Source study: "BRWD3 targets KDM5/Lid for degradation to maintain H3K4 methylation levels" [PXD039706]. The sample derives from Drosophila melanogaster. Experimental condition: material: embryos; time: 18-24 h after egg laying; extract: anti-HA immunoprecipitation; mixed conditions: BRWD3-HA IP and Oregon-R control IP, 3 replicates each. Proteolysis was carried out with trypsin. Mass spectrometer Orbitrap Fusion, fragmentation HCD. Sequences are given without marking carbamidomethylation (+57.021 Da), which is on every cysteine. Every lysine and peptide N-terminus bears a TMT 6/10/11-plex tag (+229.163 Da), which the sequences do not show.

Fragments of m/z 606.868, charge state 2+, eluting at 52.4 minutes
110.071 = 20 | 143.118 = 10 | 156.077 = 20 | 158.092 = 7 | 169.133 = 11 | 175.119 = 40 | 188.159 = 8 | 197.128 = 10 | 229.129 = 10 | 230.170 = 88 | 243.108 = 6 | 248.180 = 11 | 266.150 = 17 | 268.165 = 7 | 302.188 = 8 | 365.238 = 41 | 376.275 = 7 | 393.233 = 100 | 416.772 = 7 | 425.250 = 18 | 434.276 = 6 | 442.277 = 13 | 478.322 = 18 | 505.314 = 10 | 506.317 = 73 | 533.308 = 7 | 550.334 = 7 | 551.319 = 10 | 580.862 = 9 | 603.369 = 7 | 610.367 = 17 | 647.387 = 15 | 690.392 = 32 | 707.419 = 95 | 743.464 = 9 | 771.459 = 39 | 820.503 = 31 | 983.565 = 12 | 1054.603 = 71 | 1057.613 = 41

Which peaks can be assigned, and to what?
175.119 y1 +R | 442.277 y4 +PVA | 610.367 y6 +PA | 707.419 y7 +P | 820.503 y8 +L | 393.233 b1 +Y | 506.317 b2 +L | 603.369 b3 +P | 771.459 b5 +PA | 158.092 y1-NH3 | 229.129 y2-NH3 | 425.250 y4-NH3 | 690.392 y7-NH3 | 365.238 a1 | 478.322 a2 | 743.464 a5 | 169.133 internal-PV-CO | 197.128 internal-PV | 266.150 internal-PPA | 268.165 internal-APV | 533.308 internal-PPAPVA | 230.170 cleaved tag

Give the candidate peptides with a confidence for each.
YLPPAPVAR - 99%

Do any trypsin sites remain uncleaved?
Zero missed sites.

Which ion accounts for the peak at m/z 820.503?
m/z 820.503 is labelled y8, which refers to the last 8 residues (LPPAPVAR), charge 1+.